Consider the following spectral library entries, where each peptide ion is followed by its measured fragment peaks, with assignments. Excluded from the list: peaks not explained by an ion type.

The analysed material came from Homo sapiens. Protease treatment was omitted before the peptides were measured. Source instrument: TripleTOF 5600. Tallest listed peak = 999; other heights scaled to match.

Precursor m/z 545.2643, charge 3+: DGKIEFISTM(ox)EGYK
120.082 216 Imm-F
129.104 321 y1-H2O
136.077 88 Imm-Y
301.156 70 b3
310.174 70 y2
367.191 144 y3
396.229 89 b4-H2O
414.233 83 b4
416.189 78 y7(2+)
496.249 96 y4
543.281 130 b5
643.271 97 y5
690.341 999 b6
744.325 195 y6
767.360 278 y7-CH4SO
803.443 201 b7
831.355 301 y7
1487.688 83 b13
Certainty: near certain, 99%

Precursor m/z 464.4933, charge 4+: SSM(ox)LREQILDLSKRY
147.076 44 a2
175.070 28 b2
338.187 24 y2
466.270 21 y3
527.296 28 b5-CH4SO
553.313 122 y4
560.974 123 y13(3+)
666.386 150 y5
781.410 200 y6
894.509 43 y7
1533.880 121 y12
1767.944 113 y14
1854.969 999 prec
Certainty: very likely, 90%

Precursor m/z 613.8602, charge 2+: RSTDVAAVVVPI
229.153 763 y2
328.224 41 y3
351.181 16 b7(2+)
400.722 55 b8(2+)
443.192 39 b4-NH3
450.254 72 b9(2+)
460.218 84 b4
499.786 29 b10(2+)
542.255 17 b5-NH3
559.282 32 b5
630.320 85 b6
684.330 17 b7-NH3
701.350 200 b7
772.435 93 a8
783.401 42 b8-NH3
800.429 508 b8
871.505 209 a9
899.504 500 b9
970.564 272 a10
998.577 999 b10
Certainty: near certain, 99%